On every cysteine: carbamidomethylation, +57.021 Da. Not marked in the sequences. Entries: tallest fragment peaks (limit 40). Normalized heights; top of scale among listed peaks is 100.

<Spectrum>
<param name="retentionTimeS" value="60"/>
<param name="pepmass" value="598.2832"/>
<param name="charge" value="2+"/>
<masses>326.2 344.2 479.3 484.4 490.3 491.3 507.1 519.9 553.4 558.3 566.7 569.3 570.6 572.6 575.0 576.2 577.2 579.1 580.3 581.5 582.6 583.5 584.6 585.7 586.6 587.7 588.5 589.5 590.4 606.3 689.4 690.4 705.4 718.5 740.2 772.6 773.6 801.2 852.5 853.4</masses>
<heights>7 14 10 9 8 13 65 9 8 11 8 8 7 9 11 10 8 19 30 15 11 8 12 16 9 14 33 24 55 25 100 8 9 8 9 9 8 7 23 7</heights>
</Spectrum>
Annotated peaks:
491.3: y5
590.4: y6 +V
689.4: y7 +V
852.5: y8 +Y
519.9: y9 2+ +W
344.2: b2 +(+42.01)-DW
507.1: b3 +Y
606.3: b4 +V
705.4: b5 +V
326.2: b2-H2O
479.3: a3
690.4: y7 iso1
853.4: y8 iso1
Possible sequences:
1) (+42.01)-DWYVVDATGK - 80%
Measured neutral mass: 1194.552 Da

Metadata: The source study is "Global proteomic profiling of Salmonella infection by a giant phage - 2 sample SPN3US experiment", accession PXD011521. For digestion, trypsin was used. The experiment used LTQ Orbitrap Velos as its mass spectrometer. Fragment tolerance: 0.5 m/z.